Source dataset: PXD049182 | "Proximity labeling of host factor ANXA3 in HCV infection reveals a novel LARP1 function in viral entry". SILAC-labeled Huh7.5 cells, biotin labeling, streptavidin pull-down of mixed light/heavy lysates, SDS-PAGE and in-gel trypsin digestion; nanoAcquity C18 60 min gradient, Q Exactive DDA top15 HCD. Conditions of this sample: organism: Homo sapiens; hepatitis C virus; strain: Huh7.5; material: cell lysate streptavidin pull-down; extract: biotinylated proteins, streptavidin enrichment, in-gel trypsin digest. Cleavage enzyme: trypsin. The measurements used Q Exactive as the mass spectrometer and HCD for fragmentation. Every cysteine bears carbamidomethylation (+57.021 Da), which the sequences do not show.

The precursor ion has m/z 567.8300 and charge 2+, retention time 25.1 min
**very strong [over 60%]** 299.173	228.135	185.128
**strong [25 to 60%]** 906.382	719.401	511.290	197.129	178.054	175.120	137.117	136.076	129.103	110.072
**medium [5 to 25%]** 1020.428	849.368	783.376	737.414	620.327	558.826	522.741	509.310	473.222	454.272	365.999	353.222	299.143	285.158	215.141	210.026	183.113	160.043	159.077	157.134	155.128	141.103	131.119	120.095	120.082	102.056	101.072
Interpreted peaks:
y1: 185.128
y4: 509.310
y6: 737.414
y8^2: 454.272
y9^2: 511.290
b2: 228.135
b3: 299.173
y5-18: 620.327
y6-18: 719.401
parent-18^2: 558.826
int(TG): 159.077
int(NAV): 285.158
imm. E: 102.056
Plausible peptides:
#1 INAVVETGR(+10.01)R(+10.01), near certain
Molecular formula: C34[13C]12H83N9[15N]8O15; Theoretical neutral mass: 1133.6420 Da; Mass error: +3.0 ppm; Share of listed intensity explained: 45%; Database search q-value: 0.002; From protein: Spectrin beta chain, non-erythrocytic 1 (SPTBN1, Q01082); Residues the ladder does not order: V5-E6, T7-R9